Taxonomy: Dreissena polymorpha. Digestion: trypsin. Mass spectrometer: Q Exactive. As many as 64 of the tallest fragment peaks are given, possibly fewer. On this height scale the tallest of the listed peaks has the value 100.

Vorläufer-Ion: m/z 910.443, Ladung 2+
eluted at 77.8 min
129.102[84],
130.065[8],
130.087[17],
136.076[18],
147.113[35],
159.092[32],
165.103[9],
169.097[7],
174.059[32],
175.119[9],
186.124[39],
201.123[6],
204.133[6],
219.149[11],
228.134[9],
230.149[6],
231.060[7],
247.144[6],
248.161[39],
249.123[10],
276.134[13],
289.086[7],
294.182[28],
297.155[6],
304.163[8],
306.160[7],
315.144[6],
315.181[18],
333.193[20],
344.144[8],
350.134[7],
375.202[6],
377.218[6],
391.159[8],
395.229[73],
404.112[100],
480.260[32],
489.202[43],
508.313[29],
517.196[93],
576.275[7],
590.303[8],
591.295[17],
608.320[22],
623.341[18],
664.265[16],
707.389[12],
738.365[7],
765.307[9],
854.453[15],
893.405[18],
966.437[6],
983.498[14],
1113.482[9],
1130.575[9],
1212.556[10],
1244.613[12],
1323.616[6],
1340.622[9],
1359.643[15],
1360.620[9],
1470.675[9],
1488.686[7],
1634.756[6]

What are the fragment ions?
129.102 is y1-18, 130.087 is y1-17, 147.113 is y1, 159.092 is imm W, 169.097 is b2-17, 186.124 is b2, 294.182 is y2, 315.181 is b3-18, 333.193 is b3, 375.202 is internal FVQ, 391.159 is internal FQD, 480.260 is y3, 576.275 is b5, 591.295 is y4-17, 608.320 is y4, 707.389 is y5, 854.453 is y6, 966.437 is b8, 983.498 is y7, 1113.482 is b9, 1130.575 is y8, 1212.556 is b10, 1244.613 is y9, 1323.616 is b11-17, 1340.622 is b11, 1359.643 is y10, 1470.675 is y11-17, 1634.756 is y12

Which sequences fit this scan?
GKFQDNFEFVQWFK 99%

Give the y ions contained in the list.
y1, y2, y3, y4, y5, y6, y7, y8, y9, y10 and y12.

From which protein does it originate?
Microtubule-associated protein RP/EB family member 1 (DPMN_155014, A0A9D4J7I1), residues 99 to 112.

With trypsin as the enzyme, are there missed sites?
The chain stayed uncut after K2, which makes 1.

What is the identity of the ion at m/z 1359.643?
The peak at m/z 1359.643 is assigned to y10, which represents the last 10 residues (DNFEFVQWFK), charge 1+.